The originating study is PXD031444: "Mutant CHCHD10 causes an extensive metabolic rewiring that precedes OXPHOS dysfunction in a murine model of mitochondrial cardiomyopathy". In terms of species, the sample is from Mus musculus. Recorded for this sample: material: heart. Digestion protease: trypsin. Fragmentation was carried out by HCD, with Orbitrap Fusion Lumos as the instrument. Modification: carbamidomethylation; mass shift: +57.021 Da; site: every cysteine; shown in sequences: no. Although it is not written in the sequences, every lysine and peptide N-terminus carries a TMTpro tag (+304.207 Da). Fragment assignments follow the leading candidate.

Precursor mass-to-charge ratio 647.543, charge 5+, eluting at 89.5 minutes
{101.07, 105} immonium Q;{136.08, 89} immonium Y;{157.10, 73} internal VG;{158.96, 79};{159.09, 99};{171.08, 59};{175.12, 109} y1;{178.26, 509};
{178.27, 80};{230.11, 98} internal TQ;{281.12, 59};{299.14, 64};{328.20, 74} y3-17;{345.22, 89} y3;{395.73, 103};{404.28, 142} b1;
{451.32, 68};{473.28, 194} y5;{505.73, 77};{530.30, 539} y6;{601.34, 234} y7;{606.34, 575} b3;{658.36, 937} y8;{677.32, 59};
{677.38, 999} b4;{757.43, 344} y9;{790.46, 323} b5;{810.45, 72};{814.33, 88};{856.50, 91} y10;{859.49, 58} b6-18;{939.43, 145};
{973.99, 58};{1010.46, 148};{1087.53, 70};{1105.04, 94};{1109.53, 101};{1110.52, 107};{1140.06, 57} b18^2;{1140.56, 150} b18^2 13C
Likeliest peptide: VSDAISTQYPVVDHEFDAVVVGAGGAGLR (prob. 90%)
Backbone bonds with an ion: 13 of 28
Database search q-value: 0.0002
Protein match: Succinate dehydrogenase [ubiquinone] flavoprotein subunit, mitochondrial (Sdha, Q8K2B3)
Measured neutral mass: 3232.679 Da
Residues the ladder does not order: S2-D3, S6-A18, G25-A26, G27-L28